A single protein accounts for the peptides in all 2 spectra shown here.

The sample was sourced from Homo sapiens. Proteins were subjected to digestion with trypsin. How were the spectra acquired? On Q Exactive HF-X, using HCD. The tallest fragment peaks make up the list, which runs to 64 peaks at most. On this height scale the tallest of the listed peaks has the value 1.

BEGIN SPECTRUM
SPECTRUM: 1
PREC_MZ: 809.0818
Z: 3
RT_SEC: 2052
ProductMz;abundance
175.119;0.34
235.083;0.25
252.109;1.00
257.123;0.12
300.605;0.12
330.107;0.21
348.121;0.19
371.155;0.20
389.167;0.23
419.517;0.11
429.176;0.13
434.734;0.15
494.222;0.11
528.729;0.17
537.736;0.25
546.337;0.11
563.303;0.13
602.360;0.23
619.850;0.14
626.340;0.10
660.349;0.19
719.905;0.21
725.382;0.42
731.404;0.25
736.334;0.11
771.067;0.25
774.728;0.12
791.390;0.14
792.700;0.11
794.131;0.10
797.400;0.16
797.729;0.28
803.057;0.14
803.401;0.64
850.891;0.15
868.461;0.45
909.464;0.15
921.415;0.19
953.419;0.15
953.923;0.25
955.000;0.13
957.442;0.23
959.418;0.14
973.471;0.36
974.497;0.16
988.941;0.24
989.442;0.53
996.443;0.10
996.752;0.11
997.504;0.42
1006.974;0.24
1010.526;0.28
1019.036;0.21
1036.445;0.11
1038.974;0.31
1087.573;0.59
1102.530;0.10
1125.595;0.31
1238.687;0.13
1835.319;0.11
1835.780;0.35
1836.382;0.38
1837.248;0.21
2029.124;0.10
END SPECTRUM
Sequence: NHHQQQVDSIIKEHEVSIQR
Chance of being right: 99%
Fragment ions: 175.119 is y1+, 235.083 is b2-NH3+, 252.109 is b2+, 257.123 is QQ internal, 371.155 is b3-H2O+, 389.167 is b3+, 434.734 is y7++, 494.222 is b8++, 528.729 is b9-H2O++, 537.736 is b9++, 563.303 is y9++, 602.360 is y5+, 619.850 is y10++, 719.905 is y12++, 725.382 is y18+++, 731.404 is y6+, 771.067 is y19+++, 803.401 is precursor-NH3+++, 868.461 is y7+, 955.000 is y16++, 997.504 is y8+, 1010.526 is y17-NH3++, 1019.036 is y17++, 1087.573 is y18++, 1125.595 is y9+, 1238.687 is y10+

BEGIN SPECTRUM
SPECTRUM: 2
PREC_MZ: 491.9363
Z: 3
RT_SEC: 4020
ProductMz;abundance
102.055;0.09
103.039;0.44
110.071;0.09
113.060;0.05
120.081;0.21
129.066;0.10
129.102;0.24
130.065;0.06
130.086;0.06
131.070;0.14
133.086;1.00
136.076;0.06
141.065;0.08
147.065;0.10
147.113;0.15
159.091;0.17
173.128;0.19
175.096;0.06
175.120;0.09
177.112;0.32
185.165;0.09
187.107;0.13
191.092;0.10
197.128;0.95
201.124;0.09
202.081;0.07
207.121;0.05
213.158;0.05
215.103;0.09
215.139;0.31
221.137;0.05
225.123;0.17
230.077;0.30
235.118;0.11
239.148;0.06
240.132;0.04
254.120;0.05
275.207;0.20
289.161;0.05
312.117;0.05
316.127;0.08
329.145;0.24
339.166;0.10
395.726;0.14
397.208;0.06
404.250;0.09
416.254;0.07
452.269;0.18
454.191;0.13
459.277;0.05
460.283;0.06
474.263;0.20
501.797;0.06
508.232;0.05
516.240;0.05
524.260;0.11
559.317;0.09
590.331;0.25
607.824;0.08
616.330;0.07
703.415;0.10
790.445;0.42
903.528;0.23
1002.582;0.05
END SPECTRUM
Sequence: ELNDVISIWEKK
Chance of being right: 99%
Fragment ions: 102.055 is a1+, 129.102 is y1-H2O+, 130.086 is y1-NH3+, 147.113 is y1+, 159.091 is imm W, 215.139 is a2+, 225.123 is b2-H2O+, 275.207 is y2+, 329.145 is NDV internal, 339.166 is b3-H2O+, 395.726 is y6++, 404.250 is y3+, 452.269 is y7++, 454.191 is b4-H2O+, 501.797 is y8++, 559.317 is y9++, 590.331 is y4+, 607.824 is y10-NH3++, 616.330 is y10++, 703.415 is y5+, 790.445 is y6+, 903.528 is y7+

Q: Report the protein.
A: Golgin subfamily A member 4 (GOLGA4, Q13439).